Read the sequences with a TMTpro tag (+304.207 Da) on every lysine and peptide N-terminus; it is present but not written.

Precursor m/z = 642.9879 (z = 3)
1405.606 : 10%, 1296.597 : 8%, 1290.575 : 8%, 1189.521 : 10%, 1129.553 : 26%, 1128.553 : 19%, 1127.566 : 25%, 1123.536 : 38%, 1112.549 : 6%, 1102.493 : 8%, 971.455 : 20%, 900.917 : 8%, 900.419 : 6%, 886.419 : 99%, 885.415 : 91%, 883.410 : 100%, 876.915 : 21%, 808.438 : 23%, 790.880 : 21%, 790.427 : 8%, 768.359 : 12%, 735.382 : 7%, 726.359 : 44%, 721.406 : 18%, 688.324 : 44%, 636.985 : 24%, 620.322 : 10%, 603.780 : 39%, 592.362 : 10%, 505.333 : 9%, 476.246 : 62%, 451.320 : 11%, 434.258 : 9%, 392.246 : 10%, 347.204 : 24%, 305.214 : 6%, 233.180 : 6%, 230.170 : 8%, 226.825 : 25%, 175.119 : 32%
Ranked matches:
* SISESMGSRPDEATR, 0.99
Modified residues: only the fixed ones
Chemical formula: C71[13C]7H132N22[15N]2O30S
Precursor error: -1.0 ppm
Cleavages seen: 9 of 14
From protein: 2-oxoglutarate/malate translocator (Bd1887, Q6MLW6)
Taxon: Bdellovibrio bacteriovorus
Measured neutral mass: 1925.942 Da
Interpreted peaks:
y1	175.119
y3	347.204
y4	476.246
y6	688.324
y11(2+)	603.780
y14(2+)	768.359
b1	392.246
b2	505.333
b3	592.362
b4	721.406
b5	808.438
b9(2+)	620.322
b11(2+)	726.359
b12(2+)	790.880
b14(2+)	876.915
y9-NH3	971.455
y10-NH3	1102.493
y11-NH3	1189.521
y13-NH3	1405.606
b5-H2O	790.427
p-H2O(3+)	636.985
tag ion	305.214

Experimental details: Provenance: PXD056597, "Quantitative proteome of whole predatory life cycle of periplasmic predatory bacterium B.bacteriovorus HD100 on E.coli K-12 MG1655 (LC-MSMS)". The sample was sourced from Bdellovibrio bacteriovorus HD100. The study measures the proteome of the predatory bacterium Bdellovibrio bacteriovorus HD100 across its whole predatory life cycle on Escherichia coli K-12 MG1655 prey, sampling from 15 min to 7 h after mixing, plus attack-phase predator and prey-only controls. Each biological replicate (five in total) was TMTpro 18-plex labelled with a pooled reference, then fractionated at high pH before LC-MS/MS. The sample: strain: HD100 and K-12 MG1655; material: cell pellet; genotype: wild type; medium: Ca/HEPES buffer. The sample was digested using trypsin. MS used: Orbitrap Fusion Lumos.